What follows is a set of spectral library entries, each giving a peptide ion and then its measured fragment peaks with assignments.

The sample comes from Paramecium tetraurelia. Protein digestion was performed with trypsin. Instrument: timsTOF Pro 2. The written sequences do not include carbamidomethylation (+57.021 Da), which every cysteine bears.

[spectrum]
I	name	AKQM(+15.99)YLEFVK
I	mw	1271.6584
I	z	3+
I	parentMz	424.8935
101.071 5 (imm(Q))
102.055 6 (imm(E))
119.049 3
120.080 38 (imm(F))
129.102 91 (y1-H2O)
130.086 35 (y1-NH3)
136.075 98 (imm(Y))
147.112 77 (y1)
192.122 8
195.075 10
199.180 3
200.138 11 (b2)
212.101 3
215.138 5 (internal-LE-CO)
219.148 14 (internal-FV-CO)
228.169 9 (y2-H2O)
228.977 8
231.112 8
238.118 7 (b4^2)
243.132 14 (internal-LE)
246.180 41 (y2)
247.145 4 (internal-FV)
249.122 16 (internal-EF-CO)
249.158 9
259.074 8
259.107 6 (internal-EF-H2O)
267.145 5
276.099 8 (internal-QM(+15.99))
277.117 25 (internal-EF)
310.179 3
319.652 3 (b5^2)
328.196 13 (b3)
376.185 3 (internal-EFV)
390.199 14 (internal-LEF)
393.247 40 (y3)
411.232 14 (b4-CH4SO)
422.135 7
432.186 6
439.161 3 (internal-QM(+15.99)Y)
446.234 3
458.202 6 (b4-NH3)
475.230 31 (b4)
504.279 46 (y4-H2O)
522.212 3
522.290 100 (y4)
528.262 3 (y8-H2O^2)
529.274 13
543.298 3
546.300 28
569.314 10
574.294 12 (b5-CH4SO)
578.229 3
595.248 7
610.295 43 (a5)
621.268 8 (b5-NH3)
622.353 9
635.374 35 (y5)
638.295 36 (b5)
659.385 24
723.383 12
798.430 15 (y6)
816.425 3 (b7-CH4SO)
1201.621 17 (y9)
1232.142 3
P(correct): 0.99